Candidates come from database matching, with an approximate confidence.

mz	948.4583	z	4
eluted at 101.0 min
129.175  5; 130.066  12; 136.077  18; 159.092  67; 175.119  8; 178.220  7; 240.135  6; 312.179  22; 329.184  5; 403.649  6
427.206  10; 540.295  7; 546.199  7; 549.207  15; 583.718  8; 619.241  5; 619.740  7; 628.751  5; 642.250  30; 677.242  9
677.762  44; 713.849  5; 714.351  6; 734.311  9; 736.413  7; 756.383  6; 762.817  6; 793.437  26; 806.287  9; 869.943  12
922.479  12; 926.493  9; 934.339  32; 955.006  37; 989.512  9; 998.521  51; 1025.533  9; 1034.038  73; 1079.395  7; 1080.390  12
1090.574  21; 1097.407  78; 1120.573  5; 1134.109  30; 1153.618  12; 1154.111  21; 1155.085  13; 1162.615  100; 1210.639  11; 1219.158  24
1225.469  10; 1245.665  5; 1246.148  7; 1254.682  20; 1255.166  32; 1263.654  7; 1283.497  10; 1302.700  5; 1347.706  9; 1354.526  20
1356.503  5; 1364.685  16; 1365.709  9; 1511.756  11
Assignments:
- 175.119: y1
- 312.179: y2
- 427.206: y3
- 540.295: y4
- 736.413: y6
- 793.437: y7
- 922.479: y8
- 1263.654: y11
- 1364.685: y12
- 1511.756: y13
- 756.383: y13++
- 869.943: y15++
- 926.493: y16++
- 955.006: y17++
- 998.521: y18++
- 1034.038: y19++
- 1090.574: y20++
- 1134.109: y21++
- 1162.615: y22++
- 1219.158: y23++
- 1254.682: y24++
- 1347.706: y25++
- 546.199: b4
- 677.242: b5
- 806.287: b6
- 934.339: b7
- 1097.407: b8
- 1283.497: b9
- 1354.526: b10
- 989.512: y18-H2O++
- 1025.533: y19-NH3++
- 1153.618: y22-H2O++
- 1154.111: y22-NH3++
- 1210.639: y23-NH3++
- 1245.665: y24-H2O++
- 1246.148: y24-NH3++
- 1079.395: b8-H2O
- 1080.390: b8-NH3
- 329.184: internal AIGS
- 136.077: imm(Y)
- 159.092: imm(W)
Sequence: C[Carbamidomethyl]QQEMEQYWAIGSLASGINLFTNNLEGPVLDHR
Reliability: 99%
Formula: C165H252N46O53S2
Theoretical neutral mass: 3789.7879 Da
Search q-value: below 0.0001
Measured neutral mass: 3789.804 Da
Stretches of unproven order: C1-E4, N19-L20, N23-L25, P28-V29

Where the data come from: Digest: trypsin. Instrument and fragmentation method: Orbitrap Fusion Lumos, HCD.